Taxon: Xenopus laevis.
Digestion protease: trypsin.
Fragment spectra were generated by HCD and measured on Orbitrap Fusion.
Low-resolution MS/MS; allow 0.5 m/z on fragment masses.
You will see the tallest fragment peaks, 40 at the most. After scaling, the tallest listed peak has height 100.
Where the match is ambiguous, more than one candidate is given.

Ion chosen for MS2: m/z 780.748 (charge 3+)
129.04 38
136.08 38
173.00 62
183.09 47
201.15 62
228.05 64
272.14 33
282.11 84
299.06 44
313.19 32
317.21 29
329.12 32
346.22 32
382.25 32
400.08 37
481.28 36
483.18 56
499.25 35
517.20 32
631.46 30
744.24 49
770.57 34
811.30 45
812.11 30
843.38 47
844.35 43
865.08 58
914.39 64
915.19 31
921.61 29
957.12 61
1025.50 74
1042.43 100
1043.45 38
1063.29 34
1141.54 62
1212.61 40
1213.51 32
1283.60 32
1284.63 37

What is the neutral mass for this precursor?
In daltons, 2339.222, from (m/z − 1.00728) × 3.

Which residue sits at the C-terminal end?
Lysine (K).

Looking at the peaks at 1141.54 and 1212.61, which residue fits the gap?
Gap: 71.07 | Match: alanine (A) | Residue mass: 71.04

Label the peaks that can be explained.
346.22  y3
483.18  y4
744.24  y6
843.38  y7
914.39  y8
1042.43  y9
1141.54  y10
1212.61  y11
1283.60  y12
865.08  y16²⁺
921.61  y17²⁺
957.12  y18²⁺
201.15  b2
499.25  b5
129.04  y1-H2O
183.09  b2-H2O
282.11  b3-H2O
173.00  a2
272.14  a3
1043.45  y9 isotope
1213.51  y11 isotope

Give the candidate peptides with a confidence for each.
VTVQAISTQEAAVQAVNFHAQK
Reliability: 0.99

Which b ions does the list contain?
b2 and b5.

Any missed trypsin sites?
None.

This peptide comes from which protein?
MICOS complex subunit MIC60 (immt.L, A0A974DWF5), residues 244 to 265; number of other genes with the same peptide: 1.